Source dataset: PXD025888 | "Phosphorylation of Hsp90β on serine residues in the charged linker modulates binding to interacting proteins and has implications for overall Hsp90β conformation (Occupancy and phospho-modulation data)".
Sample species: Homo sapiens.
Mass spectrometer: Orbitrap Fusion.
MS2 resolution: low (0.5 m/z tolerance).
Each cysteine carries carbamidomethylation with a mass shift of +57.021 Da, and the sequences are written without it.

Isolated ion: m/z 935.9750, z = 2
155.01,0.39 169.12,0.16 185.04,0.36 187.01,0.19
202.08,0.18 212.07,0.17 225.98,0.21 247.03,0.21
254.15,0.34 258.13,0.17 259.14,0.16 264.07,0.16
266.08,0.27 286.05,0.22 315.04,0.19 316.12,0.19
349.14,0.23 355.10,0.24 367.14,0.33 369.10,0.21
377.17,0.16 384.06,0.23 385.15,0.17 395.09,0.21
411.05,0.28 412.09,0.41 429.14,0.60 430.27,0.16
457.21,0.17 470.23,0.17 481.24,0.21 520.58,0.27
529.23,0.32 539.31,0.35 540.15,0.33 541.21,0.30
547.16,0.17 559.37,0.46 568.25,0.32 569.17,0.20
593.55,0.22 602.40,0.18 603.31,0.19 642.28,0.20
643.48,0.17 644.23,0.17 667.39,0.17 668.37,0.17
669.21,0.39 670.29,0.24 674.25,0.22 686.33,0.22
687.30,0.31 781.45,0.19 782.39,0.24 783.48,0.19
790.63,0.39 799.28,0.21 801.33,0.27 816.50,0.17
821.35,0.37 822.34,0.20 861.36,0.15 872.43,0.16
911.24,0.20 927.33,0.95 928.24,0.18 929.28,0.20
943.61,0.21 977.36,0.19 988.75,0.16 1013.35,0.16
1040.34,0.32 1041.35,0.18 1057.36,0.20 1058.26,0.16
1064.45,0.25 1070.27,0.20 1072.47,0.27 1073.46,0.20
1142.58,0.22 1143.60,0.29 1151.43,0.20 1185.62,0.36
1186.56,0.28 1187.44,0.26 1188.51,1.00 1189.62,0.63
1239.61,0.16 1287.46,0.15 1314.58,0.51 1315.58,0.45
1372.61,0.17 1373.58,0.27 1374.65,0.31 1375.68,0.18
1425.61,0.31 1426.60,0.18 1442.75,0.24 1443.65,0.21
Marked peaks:
  155.01 y(1)
  254.15 y(2)
  367.14 y(3)
  481.24 y(4)
  568.25 y(5)
  667.39 y(6)
  1072.47 y(9)
  1185.62 y(10)
  1314.58 y(11)
  1442.75 y(12)
  790.63 y(13)++
  429.14 b(3)
  686.33 b(5)
  799.28 b(6)
  1057.36 b(8)
  349.14 y(3)-H2O
  411.05 b(3)-H2O
  412.09 b(3)-NH3
  669.21 b(5)-NH3
  1040.34 b(8)-NH3
  1372.61 b(11)-H2O
  1373.58 b(11)-NH3
  264.07 a(2)
  529.23 b(8)++ or a(4)
  430.27 b(3) isotope
  1041.35 b(8)-NH3 isotope
  1058.26 b(8) isotope
  1073.46 y(9) isotope
  1186.56 y(10) isotope
  1315.58 y(11) isotope
  1443.65 y(12) isotope
ID: QYHQEIEEFVSNLVK(+8)
Reliability: firm, 99%
Runners-up: none
Mods: a heavy SILAC label on K15 | Chemical formula: C78[13C]6H127N19[15N]2O27 | Monoisotopic mass: 1869.9352 Da | Precursor error: +0.1 ppm | Explained intensity: 35% | Stretches of unproven order: Q1-Y2